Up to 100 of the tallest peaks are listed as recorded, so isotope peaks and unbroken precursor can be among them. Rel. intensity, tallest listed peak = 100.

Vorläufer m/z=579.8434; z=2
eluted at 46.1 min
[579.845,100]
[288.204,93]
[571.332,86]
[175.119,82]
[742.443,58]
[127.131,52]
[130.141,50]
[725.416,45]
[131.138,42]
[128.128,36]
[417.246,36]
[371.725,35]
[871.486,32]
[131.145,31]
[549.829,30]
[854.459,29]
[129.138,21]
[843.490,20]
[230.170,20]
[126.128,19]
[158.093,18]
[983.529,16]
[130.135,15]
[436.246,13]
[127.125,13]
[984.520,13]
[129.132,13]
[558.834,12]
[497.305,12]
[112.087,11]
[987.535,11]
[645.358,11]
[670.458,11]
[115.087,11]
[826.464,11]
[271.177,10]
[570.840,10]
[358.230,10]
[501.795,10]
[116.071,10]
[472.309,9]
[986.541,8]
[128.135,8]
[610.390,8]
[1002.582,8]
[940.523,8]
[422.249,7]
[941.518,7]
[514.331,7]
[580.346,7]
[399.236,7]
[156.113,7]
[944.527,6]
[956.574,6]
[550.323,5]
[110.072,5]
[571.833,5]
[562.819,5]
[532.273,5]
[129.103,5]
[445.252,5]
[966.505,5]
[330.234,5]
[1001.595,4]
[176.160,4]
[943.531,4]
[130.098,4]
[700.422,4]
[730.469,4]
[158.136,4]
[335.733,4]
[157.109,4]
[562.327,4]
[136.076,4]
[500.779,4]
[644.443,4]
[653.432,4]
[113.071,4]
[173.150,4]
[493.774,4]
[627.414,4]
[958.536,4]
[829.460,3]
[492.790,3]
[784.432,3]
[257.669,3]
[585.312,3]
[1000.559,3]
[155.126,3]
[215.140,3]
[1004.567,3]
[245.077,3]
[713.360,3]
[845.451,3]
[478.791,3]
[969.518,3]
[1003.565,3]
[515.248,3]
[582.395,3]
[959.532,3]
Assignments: 112.087 [Imm-R-NH3] | 126.128 [reporter ion] | 127.125 [reporter ion] | 127.131 [reporter ion] | 128.128 [reporter ion] | 128.135 [reporter ion] | 129.132 [reporter ion] | 129.138 [reporter ion] | 130.135 [reporter ion] | 130.141 [reporter ion] | 131.138 [reporter ion] | 131.145 [reporter ion] | 157.109 [y1-H2O] | 158.093 [y1-NH3] | 175.119 [y1] | 230.170 [intact tag] | 245.077 [internal-DE] | 271.177 [y2-NH3] | 288.204 [y2] | 330.234 [a1] | 358.230 [b1] | 371.725 [b4^2+] | 399.236 [y3-H2O] | 417.246 [y3] | 436.246 [b5^2+] | 492.790 [b6^2+] | 497.305 [b2-NH3] | 514.331 [b2] | 515.248 [y4-NH3] | 532.273 [y4] | 570.840 [parent-H2O^2+] | 571.332 [parent-NH3^2+] | 571.833 [parent-NH3^2+ M+1] | 579.845 [parent^2+] | 580.346 [parent^2+ M+1] | 610.390 [b3-NH3] | 627.414 [b3] | 645.358 [y5] | 725.416 [b4-NH3] | 742.443 [b4] | 784.432 [y6-NH3] | 843.490 [a5] | 854.459 [b5-NH3] | 871.486 [b5]
Candidates, best first:
  (tmt)-QRLDEIR	high
Modified residues: a TMT 6/10/11-plex tag on the N-terminus; Molecular formula: C46[13C]4H88N15[15N]O15; Precursor mass error: +0.2 ppm; Cleavages seen: 6 of 6; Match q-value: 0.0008; Precursor neutral mass: 1157.672 Da; Residues the ladder does not order: none

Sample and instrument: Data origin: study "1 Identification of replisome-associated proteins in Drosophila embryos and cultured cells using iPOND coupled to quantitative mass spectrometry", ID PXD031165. The sample under study is from Drosophila melanogaster. iPOND (isolation of proteins on nascent DNA) coupled to TMT quantitative proteomics was used to identify replication fork-associated proteins in post-MZT Drosophila embryos and cultured S2 cells. EdU pulse-labelled samples were compared with thymidine chase controls across biological replicates multiplexed in one TMT experiment per system. Sample conditions: extract: iPOND streptavidin pull-down of EdU-labelled nascent chromatin; multiplexed conditions: EdU pulse and thymidine chase replicates. Protein digestion was performed with trypsin. Method used for fragmentation: HCD.